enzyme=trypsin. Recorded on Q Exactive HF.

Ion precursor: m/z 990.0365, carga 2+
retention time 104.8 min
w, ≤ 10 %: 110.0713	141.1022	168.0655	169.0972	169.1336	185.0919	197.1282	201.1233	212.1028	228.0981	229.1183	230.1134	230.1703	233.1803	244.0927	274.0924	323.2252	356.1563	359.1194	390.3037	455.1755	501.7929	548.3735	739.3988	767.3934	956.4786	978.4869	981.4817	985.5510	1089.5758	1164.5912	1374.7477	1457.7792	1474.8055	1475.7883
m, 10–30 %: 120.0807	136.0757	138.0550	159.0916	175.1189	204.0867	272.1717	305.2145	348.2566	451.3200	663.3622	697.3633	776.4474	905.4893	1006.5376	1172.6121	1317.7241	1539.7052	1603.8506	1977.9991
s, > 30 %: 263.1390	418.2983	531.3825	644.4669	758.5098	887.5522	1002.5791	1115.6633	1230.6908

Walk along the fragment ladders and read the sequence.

With a charge of 2+, the precursor at m/z 990.0365 amounts to 1978.058 Da as a neutral molecule.

Reading from the N-terminal end, the b series starts at a proton (1.007):
b1 418.2983: +417.2910 = L/I with the terminal +304.21
b2 531.3825: +113.0842 = L/I
b3 644.4669: +113.0844 = L/I
b4 758.5098: +114.0429 = N
b5 887.5522: +129.0424 = E
b6 1002.5791: +115.0269 = D
b7 1115.6633: +113.0842 = L/I
b8 1230.6908: +115.0275 = D
b9 1317.7241: +87.0333 = S
b10 1374.7477: +57.0236 = G
b11 1475.7883: +101.0406 = T
b12 1603.8506: +128.0623 = Q
What remains between the final b ion and the whole peptide (MH+, less water)? 357.20 = residues not identified by this step

Combined: (tmtpro)-LLLNEDLDSGTQ[gap 357.20]. These steps give only the mass of each gap. Mass does not tell L from I, so L stands for either.

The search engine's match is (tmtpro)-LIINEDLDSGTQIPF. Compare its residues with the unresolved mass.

- IPF: calculated 357.205, observed 357.20
Its calculated mass is 1978.058 Da, and the precursor gives 1978.058.

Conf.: confident, 99%
Ion assignments: 120.0807 is Imm-F | 201.1233 is internal DL-CO | 212.1028 is internal TQ-H2O | 229.1183 is internal DL | 230.1134 is internal TQ | 244.0927 is internal NE | 263.1390 is y(2) | 305.2145 is intact tag | 359.1194 is internal NED | 390.3037 is a(1) | 418.2983 is b(1) | 531.3825 is b(2) | 644.4669 is b(3) | 758.5098 is b(4) | 887.5522 is b(5) | 985.5510 is b(6)-NH3 | 1002.5791 is b(6) | 1115.6633 is b(7) | 1230.6908 is b(8) | 1317.7241 is b(9) | 1374.7477 is b(10) | 1457.7792 is b(11)-H2O | 1475.7883 is b(11) | 1603.8506 is b(12)